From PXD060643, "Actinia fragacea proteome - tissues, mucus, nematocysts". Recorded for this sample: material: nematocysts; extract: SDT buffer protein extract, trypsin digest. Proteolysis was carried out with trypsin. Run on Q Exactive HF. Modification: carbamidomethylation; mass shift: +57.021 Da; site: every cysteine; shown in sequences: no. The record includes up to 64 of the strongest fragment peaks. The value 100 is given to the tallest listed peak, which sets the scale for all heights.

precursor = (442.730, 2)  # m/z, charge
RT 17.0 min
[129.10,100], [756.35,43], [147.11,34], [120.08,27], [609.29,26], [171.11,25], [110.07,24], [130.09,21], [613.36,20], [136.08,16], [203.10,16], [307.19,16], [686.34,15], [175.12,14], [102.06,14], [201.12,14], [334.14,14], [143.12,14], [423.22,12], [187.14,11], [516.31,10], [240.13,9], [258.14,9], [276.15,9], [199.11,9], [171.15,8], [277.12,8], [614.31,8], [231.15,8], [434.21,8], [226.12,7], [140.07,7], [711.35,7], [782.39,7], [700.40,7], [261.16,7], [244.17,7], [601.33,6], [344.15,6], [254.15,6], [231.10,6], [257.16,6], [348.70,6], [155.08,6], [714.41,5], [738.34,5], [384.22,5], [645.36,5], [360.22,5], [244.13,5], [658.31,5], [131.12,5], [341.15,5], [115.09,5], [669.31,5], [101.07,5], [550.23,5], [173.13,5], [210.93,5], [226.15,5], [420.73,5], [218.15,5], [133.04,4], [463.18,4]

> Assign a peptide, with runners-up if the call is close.
KFGEFEK
Estimated probability: 0.99
Alternative assignments: none close

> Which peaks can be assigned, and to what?
102.06 (Imm-E); 120.08 (Imm-F); 129.10 (y1-H2O); 130.09 (y1-NH3); 147.11 (y1); 258.14 (y2-H2O); 276.15 (y2); 334.14 (int. FGE); 423.22 (y3); 434.21 (prec-NH3++); 463.18 (int. GEFE); 609.29 (y5); 738.34 (b6); 756.35 (y6)

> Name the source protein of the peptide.
Collagen alpha-1(XII) chain-like (LOC116300634, A0A6P8IFA0, Actinia tenebrosa), residues 207 to 213.

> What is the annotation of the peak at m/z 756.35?
That's y6 at m/z 756.35, in other words the last 6 residues (FGEFEK), charge 1+.